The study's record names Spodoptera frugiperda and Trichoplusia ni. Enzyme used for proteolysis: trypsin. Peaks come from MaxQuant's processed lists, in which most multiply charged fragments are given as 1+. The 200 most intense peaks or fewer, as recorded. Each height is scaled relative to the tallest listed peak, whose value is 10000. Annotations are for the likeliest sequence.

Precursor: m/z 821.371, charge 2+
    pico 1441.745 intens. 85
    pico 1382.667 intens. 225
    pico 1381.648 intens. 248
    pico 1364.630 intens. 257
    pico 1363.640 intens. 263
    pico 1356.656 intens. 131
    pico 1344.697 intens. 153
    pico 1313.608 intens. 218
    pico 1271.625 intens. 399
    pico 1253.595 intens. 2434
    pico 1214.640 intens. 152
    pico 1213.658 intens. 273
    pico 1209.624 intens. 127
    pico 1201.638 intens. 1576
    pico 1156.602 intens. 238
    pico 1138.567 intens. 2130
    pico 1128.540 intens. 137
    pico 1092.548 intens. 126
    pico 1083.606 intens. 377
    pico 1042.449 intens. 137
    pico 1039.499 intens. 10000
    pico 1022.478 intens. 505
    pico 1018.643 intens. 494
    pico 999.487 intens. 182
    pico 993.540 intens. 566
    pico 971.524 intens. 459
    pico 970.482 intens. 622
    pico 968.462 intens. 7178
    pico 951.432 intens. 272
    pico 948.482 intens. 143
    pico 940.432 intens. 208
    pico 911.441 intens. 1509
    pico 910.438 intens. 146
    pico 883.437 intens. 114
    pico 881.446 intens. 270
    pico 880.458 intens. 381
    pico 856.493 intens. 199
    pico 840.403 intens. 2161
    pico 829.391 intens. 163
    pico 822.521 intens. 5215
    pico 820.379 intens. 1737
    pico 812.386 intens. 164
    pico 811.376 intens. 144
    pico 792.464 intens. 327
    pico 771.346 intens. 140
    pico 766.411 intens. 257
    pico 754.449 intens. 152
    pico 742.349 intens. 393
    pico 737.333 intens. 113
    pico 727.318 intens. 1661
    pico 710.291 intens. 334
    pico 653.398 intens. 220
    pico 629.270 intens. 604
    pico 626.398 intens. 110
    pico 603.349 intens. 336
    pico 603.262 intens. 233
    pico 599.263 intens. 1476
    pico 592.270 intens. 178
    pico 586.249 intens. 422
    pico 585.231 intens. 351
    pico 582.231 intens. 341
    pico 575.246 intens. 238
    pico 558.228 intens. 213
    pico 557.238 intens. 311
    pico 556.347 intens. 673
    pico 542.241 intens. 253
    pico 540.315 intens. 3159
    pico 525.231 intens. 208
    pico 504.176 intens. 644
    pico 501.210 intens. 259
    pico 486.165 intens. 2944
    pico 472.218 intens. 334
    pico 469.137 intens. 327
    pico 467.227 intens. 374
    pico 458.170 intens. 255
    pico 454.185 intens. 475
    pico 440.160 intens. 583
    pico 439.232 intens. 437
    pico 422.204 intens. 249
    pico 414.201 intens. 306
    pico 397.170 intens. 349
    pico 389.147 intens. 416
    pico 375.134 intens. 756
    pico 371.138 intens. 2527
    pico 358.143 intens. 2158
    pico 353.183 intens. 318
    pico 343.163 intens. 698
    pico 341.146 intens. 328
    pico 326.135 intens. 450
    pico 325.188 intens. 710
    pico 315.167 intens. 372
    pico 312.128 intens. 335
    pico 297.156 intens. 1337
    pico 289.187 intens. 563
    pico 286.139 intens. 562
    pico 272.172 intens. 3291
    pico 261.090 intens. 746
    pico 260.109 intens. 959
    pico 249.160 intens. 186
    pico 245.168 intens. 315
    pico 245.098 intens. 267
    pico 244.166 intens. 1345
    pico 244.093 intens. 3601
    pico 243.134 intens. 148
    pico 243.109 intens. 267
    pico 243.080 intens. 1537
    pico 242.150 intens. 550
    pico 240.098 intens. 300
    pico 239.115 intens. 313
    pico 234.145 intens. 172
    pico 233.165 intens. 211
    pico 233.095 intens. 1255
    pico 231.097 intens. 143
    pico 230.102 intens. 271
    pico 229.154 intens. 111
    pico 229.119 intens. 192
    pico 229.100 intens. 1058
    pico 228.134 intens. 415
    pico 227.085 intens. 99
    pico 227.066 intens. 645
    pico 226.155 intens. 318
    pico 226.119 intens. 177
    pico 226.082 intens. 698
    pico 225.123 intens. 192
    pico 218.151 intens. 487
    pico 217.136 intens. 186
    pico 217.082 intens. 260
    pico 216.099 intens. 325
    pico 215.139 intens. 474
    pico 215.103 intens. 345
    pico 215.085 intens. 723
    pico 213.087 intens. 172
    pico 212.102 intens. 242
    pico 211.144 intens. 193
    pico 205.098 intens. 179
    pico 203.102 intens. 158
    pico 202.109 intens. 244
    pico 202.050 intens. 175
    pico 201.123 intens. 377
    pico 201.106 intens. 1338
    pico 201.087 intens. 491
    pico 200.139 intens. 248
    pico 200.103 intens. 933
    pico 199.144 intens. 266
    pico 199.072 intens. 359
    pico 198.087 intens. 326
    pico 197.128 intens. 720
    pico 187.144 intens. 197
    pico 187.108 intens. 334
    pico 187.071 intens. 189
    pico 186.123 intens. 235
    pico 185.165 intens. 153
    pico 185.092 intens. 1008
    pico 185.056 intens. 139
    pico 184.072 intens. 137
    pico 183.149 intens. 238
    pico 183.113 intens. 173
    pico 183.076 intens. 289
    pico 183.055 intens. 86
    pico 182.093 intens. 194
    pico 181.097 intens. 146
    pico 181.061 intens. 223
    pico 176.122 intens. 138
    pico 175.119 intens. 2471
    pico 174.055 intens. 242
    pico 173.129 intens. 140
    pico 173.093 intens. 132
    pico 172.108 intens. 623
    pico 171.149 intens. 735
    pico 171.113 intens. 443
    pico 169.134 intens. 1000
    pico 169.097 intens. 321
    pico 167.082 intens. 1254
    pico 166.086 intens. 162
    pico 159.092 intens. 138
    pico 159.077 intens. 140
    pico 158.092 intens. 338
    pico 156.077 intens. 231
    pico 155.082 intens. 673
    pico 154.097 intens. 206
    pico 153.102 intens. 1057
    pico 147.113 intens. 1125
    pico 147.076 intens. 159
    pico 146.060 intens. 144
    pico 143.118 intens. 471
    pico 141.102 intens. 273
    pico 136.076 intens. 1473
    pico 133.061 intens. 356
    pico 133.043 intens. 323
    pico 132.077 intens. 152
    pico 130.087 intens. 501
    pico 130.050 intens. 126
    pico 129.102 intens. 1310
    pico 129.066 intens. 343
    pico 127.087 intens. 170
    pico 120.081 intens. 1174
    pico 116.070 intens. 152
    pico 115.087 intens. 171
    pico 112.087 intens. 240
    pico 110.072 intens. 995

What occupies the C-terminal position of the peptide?
Arginine, R.

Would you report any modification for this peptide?
Yes; carbamidomethylation on C11.

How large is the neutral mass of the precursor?
By the relation M = (m/z − 1.00728) × 2, M is 1640.727 Da.

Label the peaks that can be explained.
112.087 is R-NH3 immonium, 129.066 is int(AG), 133.043 is C(cam) immonium, 136.076 is Y immonium, 143.118 is int(VA-CO), 158.092 is y1-NH3, 171.113 is int(VA), 175.119 is y1, 176.122 is y1 isotope, 187.108 is int(DV-CO), 200.103 is int(AGA), 215.103 is int(DV), 216.099 is int(QD-CO), 228.134 is int(VAG), 233.095 is a2, 242.150 is int(LQ), 243.080 is b2-H2O, 244.093 is int(QD), 245.098 is int(QD) isotope, 260.109 is int(MQ), 261.090 is b2, 286.139 is int(DVA), 343.163 is int(QDV), 371.138 is b3-H2O, 375.134 is int(MQD), 389.147 is b3, 414.201 is int(QDVA), 422.204 is y3-NH3, 439.232 is y3, 486.165 is b4-H2O, 504.176 is b4, 582.231 is y4-NH3, 585.231 is b5-H2O, 599.263 is y4, 710.291 is y5-NH3, 727.318 is y5, 840.403 is y6, 911.441 is y7, 951.432 is y8-NH3, 968.462 is y8, 1022.478 is y9-NH3, 1039.499 is y9, 1138.567 is y10, 1253.595 is y11, 1363.640 is y12-H2O, 1381.648 is y12

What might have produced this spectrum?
{"EMQDVAGALQC[Carbamidomethyl]YTR": 0.99}